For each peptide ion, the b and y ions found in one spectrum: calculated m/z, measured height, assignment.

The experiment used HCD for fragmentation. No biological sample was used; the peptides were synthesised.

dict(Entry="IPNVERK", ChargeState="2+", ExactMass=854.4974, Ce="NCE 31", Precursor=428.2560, peak_list=[(371.714, 1.00, "y6++"), (645.368, 0.36, "y5"), (742.421, 0.33, "y6"), (531.325, 0.14, "y4"), (432.257, 0.06, "y3"), (303.214, 0.04, "y2"), (323.188, 0.03, "y5++"), (211.144, 0.03, "b2"), (147.113, 0.02, "y1")])

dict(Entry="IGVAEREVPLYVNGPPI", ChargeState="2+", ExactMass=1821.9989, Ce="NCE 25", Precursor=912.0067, peak_list=[(326.207, 1.00, "y3"), (854.473, 0.85, "b8"), (969.540, 0.44, "y9"), (1497.806, 0.40, "b14"), (1227.673, 0.32, "b11"), (1326.742, 0.31, "b12"), (383.229, 0.26, "y4"), (1440.785, 0.25, "b13"), (749.407, 0.21, "b14++"), (855.465, 0.21, "y16++"), (1064.610, 0.19, "b10"), (229.155, 0.17, "y2"), (497.272, 0.14, "y5"), (596.340, 0.13, "y6"), (614.340, 0.10, "b11++"), (759.404, 0.09, "y7"), (797.933, 0.07, "b15++"), (951.526, 0.06, "b9"), (663.874, 0.05, "b12++"), (755.405, 0.05, "b7"), (626.362, 0.04, "b6"), (532.809, 0.02, "b10++"), (720.896, 0.02, "b13++"), (270.181, 0.02, "b3")])

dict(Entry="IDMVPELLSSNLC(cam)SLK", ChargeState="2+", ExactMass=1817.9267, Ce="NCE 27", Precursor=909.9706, peak_list=[(1360.714, 1.00, "y12"), (360.159, 0.44, "b3"), (680.861, 0.38, "y12++"), (908.451, 0.23, "y8"), (1021.535, 0.13, "y9"), (459.227, 0.10, "b4"), (229.118, 0.09, "b2"), (1134.619, 0.07, "y10"), (821.419, 0.06, "y7"), (730.395, 0.05, "y13++"), (507.260, 0.03, "y4"), (147.113, 0.03, "y1"), (1263.661, 0.03, "y11"), (798.407, 0.03, "b7"), (347.229, 0.02, "y3")])

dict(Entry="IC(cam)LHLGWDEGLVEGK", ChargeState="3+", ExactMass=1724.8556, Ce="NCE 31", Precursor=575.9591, peak_list=[(204.134, 1.00, "y2"), (602.351, 0.99, "y6"), (432.245, 0.86, "y4"), (333.177, 0.79, "y3"), (806.893, 0.66, "y14++"), (524.265, 0.59, "b4"), (731.393, 0.43, "y7"), (1089.521, 0.41, "y10"), (670.336, 0.41, "y12++"), (846.420, 0.40, "y8"), (274.122, 0.39, "b2"), (1181.541, 0.24, "b10"), (694.370, 0.24, "b6"), (498.242, 0.22, "b8++"), (1202.605, 0.22, "y11"), (995.477, 0.21, "b8"), (545.329, 0.21, "y5"), (637.349, 0.19, "b5"), (726.878, 0.18, "y13++"), (147.113, 0.17, "y1"), (880.450, 0.11, "b7"), (1032.500, 0.11, "y9"), (591.274, 0.10, "b10++"), (387.206, 0.08, "b3"), (440.729, 0.05, "b7++"), (562.763, 0.05, "b9++"), (1294.625, 0.05, "b11"), (1339.664, 0.04, "y12"), (347.689, 0.04, "b6++"), (262.636, 0.03, "b4++"), (1124.519, 0.03, "b9"), (273.168, 0.03, "y5++"), (216.626, 0.02, "y4++"), (319.178, 0.02, "b5++"), (790.382, 0.01, "b14++"), (516.753, 0.01, "y9++")])

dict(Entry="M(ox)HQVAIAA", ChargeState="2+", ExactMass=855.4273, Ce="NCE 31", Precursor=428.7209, peak_list=[(583.266, 1.00, "b5"), (161.092, 0.53, "y2"), (512.229, 0.44, "b4"), (696.350, 0.33, "b6"), (285.102, 0.25, "b2"), (413.160, 0.24, "b3"), (292.136, 0.07, "b5++"), (256.618, 0.03, "b4++"), (767.387, 0.03, "b7"), (274.176, 0.02, "y3"), (348.679, 0.01, "b6++")])

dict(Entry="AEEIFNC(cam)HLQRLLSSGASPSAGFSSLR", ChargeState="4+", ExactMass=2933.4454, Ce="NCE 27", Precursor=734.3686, peak_list=[(1007.494, 1.00, "b18++"), (461.243, 0.92, "y9++"), (666.357, 0.86, "y6"), (963.978, 0.75, "b17++"), (1008.511, 0.57, "y10"), (824.426, 0.37, "y8"), (921.479, 0.35, "y9"), (462.267, 0.34, "y4"), (737.394, 0.30, "y7"), (609.336, 0.22, "y5"), (928.460, 0.17, "b16++"), (201.087, 0.17, "b2"), (812.917, 0.14, "b13++"), (330.130, 0.12, "b3"), (1099.537, 0.11, "b20++"), (912.129, 0.09, "y25+++"), (375.235, 0.09, "y3"), (504.759, 0.09, "y10++"), (756.375, 0.09, "b12++"), (831.420, 0.06, "y23+++"), (856.433, 0.06, "b14++"), (1163.566, 0.06, "b22++"), (305.171, 0.05, "y5++"), (899.949, 0.05, "b15++"), (642.988, 0.04, "b17+++"), (443.214, 0.04, "b4"), (1001.415, 0.04, "b8"), (671.999, 0.04, "b18+++"), (175.119, 0.03, "y1")])

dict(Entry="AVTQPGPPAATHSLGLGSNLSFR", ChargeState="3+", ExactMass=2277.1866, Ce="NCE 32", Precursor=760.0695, peak_list=[(891.468, 1.00, "y18++"), (950.505, 0.27, "y9"), (1150.621, 0.21, "y11"), (780.400, 0.17, "y7"), (497.272, 0.14, "b5"), (814.431, 0.14, "y16++"), (1287.680, 0.12, "y12"), (1063.589, 0.12, "y10"), (1388.728, 0.08, "y13"), (893.484, 0.07, "y8"), (175.119, 0.06, "y1"), (644.344, 0.04, "y12++"), (723.378, 0.04, "y6"), (1459.765, 0.04, "y14"), (608.309, 0.03, "b13++"), (1781.929, 0.03, "y18"), (409.219, 0.03, "y3"), (890.473, 0.03, "b10"), (730.386, 0.03, "y14++"), (171.113, 0.03, "b2"), (694.868, 0.02, "y13++"), (272.160, 0.02, "b3"), (939.995, 0.02, "y19++"), (1530.802, 0.02, "y15"), (636.346, 0.02, "y5"), (991.521, 0.02, "b11"), (862.958, 0.02, "y17++"), (322.187, 0.02, "y2"), (765.905, 0.02, "y15++"), (400.219, 0.01, "b4"), (522.303, 0.01, "y4"), (693.362, 0.01, "b15++")])